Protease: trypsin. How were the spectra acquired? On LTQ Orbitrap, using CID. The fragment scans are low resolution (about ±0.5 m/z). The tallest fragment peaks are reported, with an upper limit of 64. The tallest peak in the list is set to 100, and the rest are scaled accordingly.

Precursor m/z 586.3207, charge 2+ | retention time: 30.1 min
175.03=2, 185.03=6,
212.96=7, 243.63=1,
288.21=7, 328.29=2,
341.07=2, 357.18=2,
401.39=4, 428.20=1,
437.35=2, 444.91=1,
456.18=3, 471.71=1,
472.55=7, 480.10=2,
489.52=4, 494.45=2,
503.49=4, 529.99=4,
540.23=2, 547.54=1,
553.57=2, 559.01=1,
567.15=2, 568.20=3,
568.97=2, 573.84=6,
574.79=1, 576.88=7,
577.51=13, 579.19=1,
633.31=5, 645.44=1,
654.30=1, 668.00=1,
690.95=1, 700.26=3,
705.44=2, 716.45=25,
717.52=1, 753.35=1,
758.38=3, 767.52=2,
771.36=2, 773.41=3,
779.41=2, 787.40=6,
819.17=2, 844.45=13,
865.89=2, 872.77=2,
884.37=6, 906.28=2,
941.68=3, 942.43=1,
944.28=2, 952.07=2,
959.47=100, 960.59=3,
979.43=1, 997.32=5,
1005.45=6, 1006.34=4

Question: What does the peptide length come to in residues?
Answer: Peptide length = 11 residues.

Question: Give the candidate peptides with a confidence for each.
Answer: LVDGAEDALLR (prob. 0.99)

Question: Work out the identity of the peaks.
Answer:
288.21  y2
401.39  y3
716.45  y6
787.40  y7
844.45  y8
959.47  y9
529.99  y10++
212.96  b2
456.18  b5
700.26  b7
771.36  b8
884.37  b9
997.32  b10
185.03  a2
357.18  a4
577.51  p-H2O++
717.52  y6 isotope
960.59  y9 isotope

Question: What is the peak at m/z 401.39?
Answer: The peak at m/z 401.39 is assigned to y3, which represents the last 3 residues (LLR), charge 1+.

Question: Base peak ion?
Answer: m/z 959.47 corresponds to y9, i.e. the last 9 residues (DGAEDALLR), charge 1+.

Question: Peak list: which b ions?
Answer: b2, b5, b7, b8, b9 and b10.